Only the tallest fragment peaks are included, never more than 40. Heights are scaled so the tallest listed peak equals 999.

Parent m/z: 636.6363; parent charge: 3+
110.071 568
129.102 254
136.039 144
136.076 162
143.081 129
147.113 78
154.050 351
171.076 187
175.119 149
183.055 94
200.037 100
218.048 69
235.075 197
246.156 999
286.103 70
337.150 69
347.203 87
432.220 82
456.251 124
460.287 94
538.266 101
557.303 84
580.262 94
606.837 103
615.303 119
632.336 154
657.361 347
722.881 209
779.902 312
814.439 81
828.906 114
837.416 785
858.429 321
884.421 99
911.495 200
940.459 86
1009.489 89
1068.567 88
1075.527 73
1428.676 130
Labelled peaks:
175.119 → y1+ +R
246.156 → y2+ +A
432.220 → y4+ +AD
632.336 → y6+ +TV
858.429 → y8+ +PE
557.303 → y10++ +RV
606.837 → y11++ +V
657.361 → y12++ +T
722.881 → y13++ +M
779.902 → y14++ +N
837.416 → y15++ +D
235.075 → b2+ +SM(ox)
615.303 → y6-NH3+
828.906 → y15-NH3++
171.076 → b2-CH4SO+
286.103 → b3-CH4SO+
Peptide matches:
- SM(ox)DNMTVRVPETVADAR [0.99]
Modifications: oxidation on M2 | Formula: C76H130N24O29S2 | Error: -0.3 ppm | Backbone bonds with an ion: 11 of 16 | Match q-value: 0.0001 | Protein: Adrenodoxin, mitochondrial (FDX1, P10109) | Residues: 159-175 | Protein's organism: Homo sapiens

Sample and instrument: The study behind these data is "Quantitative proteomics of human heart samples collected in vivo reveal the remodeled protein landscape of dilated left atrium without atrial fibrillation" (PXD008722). Source species: Homo sapiens. Sample details: material: right atrium biopsy; clinical group: mitral valve regurgitation; fraction: 8. Digestion enzyme: trypsin. These are HCD spectra acquired on Q Exactive.